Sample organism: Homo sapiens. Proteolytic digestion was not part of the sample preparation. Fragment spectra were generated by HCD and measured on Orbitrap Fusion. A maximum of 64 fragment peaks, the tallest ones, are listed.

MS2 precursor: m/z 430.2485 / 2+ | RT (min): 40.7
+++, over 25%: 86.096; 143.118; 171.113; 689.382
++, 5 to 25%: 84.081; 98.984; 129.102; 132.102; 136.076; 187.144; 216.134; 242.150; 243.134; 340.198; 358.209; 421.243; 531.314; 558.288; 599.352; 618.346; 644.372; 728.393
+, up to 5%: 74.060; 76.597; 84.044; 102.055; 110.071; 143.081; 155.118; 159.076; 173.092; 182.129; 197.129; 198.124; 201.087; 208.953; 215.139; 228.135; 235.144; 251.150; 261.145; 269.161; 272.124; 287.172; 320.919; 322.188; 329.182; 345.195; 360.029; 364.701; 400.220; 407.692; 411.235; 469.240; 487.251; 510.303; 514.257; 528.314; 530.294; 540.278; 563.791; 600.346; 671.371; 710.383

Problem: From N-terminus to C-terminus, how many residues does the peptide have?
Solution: Residues: 9.

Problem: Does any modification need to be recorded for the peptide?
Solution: Nope.

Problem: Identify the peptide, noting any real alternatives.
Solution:
1. GLASKAAEL | 99%

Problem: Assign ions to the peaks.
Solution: imm(E-H2O) 84.044, imm(K-NH3) 84.081, imm(L/I) 86.096, imm(E) 102.055, y(1) 132.102, int AA 143.081, a(2) 143.118, int AS 159.076, b(2) 171.113, int AE-CO 173.092, int SK-H2O 198.124, int AE 201.087, int SK 216.134, b(3) 242.150, y(2)-H2O 243.134, y(2) 261.145, int ASK-H2O 269.161, int AAE 272.124, int ASK 287.172, b(4) 329.182, y(7)++ 345.195, int ASKA 358.209, b(8)++ 364.701, int KAAE 400.220, precursor-H2O++ 421.243, b(6)-H2O 510.303, b(6) 528.314, y(5) 531.314, b(7) 599.352, y(6) 618.346, y(7)-H2O 671.371, y(7) 689.382, b(8)-H2O 710.383, b(8) 728.393